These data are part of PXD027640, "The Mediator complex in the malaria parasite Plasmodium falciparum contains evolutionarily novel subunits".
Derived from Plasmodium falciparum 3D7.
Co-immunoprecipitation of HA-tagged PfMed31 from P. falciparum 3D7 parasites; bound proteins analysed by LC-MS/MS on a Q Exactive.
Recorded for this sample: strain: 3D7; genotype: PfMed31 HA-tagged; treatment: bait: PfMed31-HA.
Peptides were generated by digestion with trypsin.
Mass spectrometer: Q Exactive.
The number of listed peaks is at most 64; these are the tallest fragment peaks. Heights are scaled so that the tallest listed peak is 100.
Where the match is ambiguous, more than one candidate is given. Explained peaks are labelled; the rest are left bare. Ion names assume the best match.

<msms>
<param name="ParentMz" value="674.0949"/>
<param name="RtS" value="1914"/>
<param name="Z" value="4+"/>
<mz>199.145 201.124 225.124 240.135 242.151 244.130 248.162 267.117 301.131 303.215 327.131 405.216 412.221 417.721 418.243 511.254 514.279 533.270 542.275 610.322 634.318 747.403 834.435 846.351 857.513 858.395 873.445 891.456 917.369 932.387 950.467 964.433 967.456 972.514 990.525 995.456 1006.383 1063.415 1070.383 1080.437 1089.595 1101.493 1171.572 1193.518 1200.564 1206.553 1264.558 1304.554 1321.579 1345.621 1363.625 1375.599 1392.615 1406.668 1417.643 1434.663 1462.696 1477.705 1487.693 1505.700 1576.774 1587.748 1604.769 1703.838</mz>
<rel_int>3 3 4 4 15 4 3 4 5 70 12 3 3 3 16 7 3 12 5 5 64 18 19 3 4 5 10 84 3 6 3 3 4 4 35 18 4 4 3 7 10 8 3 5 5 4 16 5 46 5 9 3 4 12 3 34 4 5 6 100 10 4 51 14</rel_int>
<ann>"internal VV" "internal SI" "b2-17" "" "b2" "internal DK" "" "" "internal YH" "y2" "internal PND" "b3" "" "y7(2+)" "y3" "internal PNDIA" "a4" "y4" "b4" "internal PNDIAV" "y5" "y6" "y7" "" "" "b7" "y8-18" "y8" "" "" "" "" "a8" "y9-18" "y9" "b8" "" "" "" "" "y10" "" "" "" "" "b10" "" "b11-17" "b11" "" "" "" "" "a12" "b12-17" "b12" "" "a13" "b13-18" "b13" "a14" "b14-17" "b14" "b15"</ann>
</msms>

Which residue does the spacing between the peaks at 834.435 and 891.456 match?
It works out to 57.021, which fits glycine (G) (residue mass 57.021).

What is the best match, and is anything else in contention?
LQYHMANHPNDIAVVVGSITDDKR
Estimated probability: 99%